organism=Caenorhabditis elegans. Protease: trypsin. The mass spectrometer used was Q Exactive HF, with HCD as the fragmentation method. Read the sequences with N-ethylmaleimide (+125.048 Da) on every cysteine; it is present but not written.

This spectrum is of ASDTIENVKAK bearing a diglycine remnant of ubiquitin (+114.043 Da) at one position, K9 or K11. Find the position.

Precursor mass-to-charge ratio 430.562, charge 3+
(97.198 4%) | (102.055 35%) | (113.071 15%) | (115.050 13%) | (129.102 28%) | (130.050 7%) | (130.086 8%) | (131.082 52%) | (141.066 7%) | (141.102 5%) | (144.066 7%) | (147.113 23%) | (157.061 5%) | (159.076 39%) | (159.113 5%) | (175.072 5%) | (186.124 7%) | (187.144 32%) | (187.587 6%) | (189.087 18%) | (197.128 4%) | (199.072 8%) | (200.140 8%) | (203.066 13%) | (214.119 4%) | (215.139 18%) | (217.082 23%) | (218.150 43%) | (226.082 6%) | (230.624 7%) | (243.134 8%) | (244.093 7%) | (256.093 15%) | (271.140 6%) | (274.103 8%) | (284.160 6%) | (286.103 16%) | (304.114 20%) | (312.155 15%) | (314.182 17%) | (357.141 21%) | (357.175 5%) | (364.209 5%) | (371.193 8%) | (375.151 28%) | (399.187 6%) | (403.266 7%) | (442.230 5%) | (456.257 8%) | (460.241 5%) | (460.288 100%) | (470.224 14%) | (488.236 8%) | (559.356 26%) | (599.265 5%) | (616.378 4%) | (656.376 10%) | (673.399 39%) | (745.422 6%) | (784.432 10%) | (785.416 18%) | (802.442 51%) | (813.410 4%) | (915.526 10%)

The fragment evidence, y(1) at 147.113 and y(2) at 218.150, agrees with K9 but not with K11. Position of the modification: K9. Written out: ASDTIENVK[+114.0429]AK.

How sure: 99%
Identified fragments:
y(1) +K: 147.11
y(2) +A: 218.15
y(3) +K[+114.0429]: 460.29
y(4) +V: 559.36
y(5) +N: 673.40
y(6) +E: 802.44
y(7) +I: 915.53
b(2) +AS: 159.08
b(3) +D: 274.10
b(4) +T: 375.15
b(5) +I: 488.24
y(1)-H2O: 129.10
y(1)-NH3: 130.09
y(2)-H2O: 200.14
y(5)-NH3: 656.38
y(6)-H2O: 784.43
y(6)-NH3: 785.42
b(2)-H2O: 141.07
b(3)-H2O: 256.09
b(4)-H2O: 357.14
b(5)-H2O: 470.22
b(6)-H2O: 599.27
a(2): 131.08
a(5): 460.24
SD-CO internal: 175.07
NV-CO internal: 186.12
TI-CO internal: 187.14
DT-CO internal: 189.09
TI-H2O internal: 197.13
DT-H2O internal: 199.07
SD internal: 203.07
NV internal: 214.12
TI internal: 215.14
DT internal: 217.08
EN-H2O internal: 226.08
IE internal: 243.13
EN internal: 244.09
SDT-H2O internal: 286.10
SDT internal: 304.11
K[+114.0429]A internal: 314.18
IEN internal: 357.18
NVK[+114.0429] internal: 456.26
immonium E: 102.06